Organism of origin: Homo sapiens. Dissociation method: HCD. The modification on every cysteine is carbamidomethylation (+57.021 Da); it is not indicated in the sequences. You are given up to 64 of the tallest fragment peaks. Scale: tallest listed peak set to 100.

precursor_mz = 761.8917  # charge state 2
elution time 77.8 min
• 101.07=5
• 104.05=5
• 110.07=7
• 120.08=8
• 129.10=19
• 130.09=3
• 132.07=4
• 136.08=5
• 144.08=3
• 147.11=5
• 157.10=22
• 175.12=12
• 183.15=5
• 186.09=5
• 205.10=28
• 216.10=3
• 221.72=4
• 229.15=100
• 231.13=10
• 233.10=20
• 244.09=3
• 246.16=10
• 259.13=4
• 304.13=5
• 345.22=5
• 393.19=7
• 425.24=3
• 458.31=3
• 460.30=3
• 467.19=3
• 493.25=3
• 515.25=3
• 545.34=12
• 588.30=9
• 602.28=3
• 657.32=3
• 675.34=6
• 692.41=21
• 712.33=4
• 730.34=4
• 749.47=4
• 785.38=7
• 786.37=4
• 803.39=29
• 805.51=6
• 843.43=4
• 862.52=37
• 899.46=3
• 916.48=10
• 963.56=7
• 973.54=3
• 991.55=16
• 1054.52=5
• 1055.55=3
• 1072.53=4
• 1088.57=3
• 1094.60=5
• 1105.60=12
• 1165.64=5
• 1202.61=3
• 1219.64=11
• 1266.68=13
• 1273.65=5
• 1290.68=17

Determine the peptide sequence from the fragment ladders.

For the precursor at m/z 761.8917 in charge state 2+, the neutral mass is 1521.769 Da.

Stepping through the y ions from the C-terminus, beginning from water plus a proton (19.018):
y1 175.12: +156.10 = R
y2 246.16: +71.04 = A
y3 345.22: +99.06 = V
y4 458.31: +113.09 = L/I
y5 545.34: +87.03 = S
y6 692.41: +147.07 = F
y8 862.52: +170.11 = possibly A + V, or G + L/I
y9 991.55: +129.03 = E
y10 1105.60: +114.05 = N
y11 1219.64: +114.04 = N
y12 1290.68: +71.04 = A
Interval from the last y ion to the full peptide (MH+): 232.10 = possibly M + T

We read the b series from the N-terminus, starting from a proton (1.007):
b2 233.10: +232.09 = possibly M + T
b3 304.13: +71.03 = A

Combined: [232.09 Da]ANNE[170.11 Da]FSLVAR. These steps give only the mass of each gap. Any L could be I.

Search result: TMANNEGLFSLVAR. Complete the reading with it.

Gap 232.09 -> TM (232.088)
Gap 170.11 -> GL (170.106)
Whole peptide: calculated 1521.761 Da, measured 1521.769.

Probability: 0.99
Peak labels:
m/z 175.12: y1 +R
m/z 246.16: y2 +A
m/z 345.22: y3 +V
m/z 458.31: y4 +L
m/z 545.34: y5 +S
m/z 692.41: y6 +F
m/z 862.52: y8 +GL
m/z 991.55: y9 +E
m/z 1105.60: y10 +N
m/z 1219.64: y11 +N
m/z 1290.68: y12 +A
m/z 233.10: b2 +TM
m/z 304.13: b3 +A
m/z 973.54: y9-H2O
m/z 1088.57: y10-NH3
m/z 1202.61: y11-NH3
m/z 1273.65: y12-NH3
m/z 205.10: a2
m/z 104.05: M immonium
m/z 120.08: F immonium